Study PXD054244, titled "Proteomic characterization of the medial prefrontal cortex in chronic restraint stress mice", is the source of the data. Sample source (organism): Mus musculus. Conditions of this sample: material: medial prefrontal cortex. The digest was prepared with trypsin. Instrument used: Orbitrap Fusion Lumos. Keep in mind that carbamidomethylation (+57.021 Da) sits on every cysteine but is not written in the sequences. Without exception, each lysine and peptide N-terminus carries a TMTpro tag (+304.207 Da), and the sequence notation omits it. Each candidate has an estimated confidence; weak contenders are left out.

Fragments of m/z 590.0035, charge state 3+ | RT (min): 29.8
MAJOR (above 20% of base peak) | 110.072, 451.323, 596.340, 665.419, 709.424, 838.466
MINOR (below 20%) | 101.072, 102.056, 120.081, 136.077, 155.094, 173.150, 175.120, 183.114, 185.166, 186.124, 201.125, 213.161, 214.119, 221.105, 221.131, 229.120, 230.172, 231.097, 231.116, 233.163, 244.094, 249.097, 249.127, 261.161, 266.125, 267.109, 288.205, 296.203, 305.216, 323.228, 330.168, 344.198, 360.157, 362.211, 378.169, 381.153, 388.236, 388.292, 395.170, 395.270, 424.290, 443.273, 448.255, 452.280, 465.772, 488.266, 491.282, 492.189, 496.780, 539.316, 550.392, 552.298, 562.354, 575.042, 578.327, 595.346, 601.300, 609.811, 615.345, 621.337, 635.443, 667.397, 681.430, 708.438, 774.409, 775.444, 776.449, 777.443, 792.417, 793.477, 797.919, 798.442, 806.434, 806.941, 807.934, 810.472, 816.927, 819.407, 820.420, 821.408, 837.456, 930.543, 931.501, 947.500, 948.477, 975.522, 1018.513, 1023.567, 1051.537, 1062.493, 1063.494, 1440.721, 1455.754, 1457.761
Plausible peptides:
- FSGIEHQDVK: secure, 99%
Modified residues: only the fixed ones
Formula: C67[13C]14H128N16[15N]4O23
Calculated monoisotopic mass: 1766.9812 Da
Intensity explained: 66%
Backbone bonds with an ion: 9 of 9
Source protein: RasGAP-activating-like protein 1 (Rasal1, Q9Z268)
Protein positions: 451-460
What each peak is: imm Q = 101.072, imm E = 102.056, imm H = 110.072, imm F = 120.081, int QD = 244.094, int EH-18 = 249.097, int HQ = 266.125, int EH = 267.109, tag ion = 305.216, int HQD = 381.153, y4-18^2+ = 388.236, int EHQ = 395.170, a1 = 424.290, y1 = 451.323, b1 = 452.280, y5^2+ = 465.772, b6^2+ = 488.266, b2 = 539.316, y2 = 550.392, b7^2+ = 552.298, b3-18 = 578.327, b3 = 596.340, b8-17^2+ = 601.300, b8^2+ = 609.811, y8^2+ = 615.345, y3 = 665.419, a4 = 681.430, b4 = 709.424, y4-17 = 776.449, y4 = 793.477, a5 = 810.472, b5 = 838.466, y5 = 930.543, b6 = 975.522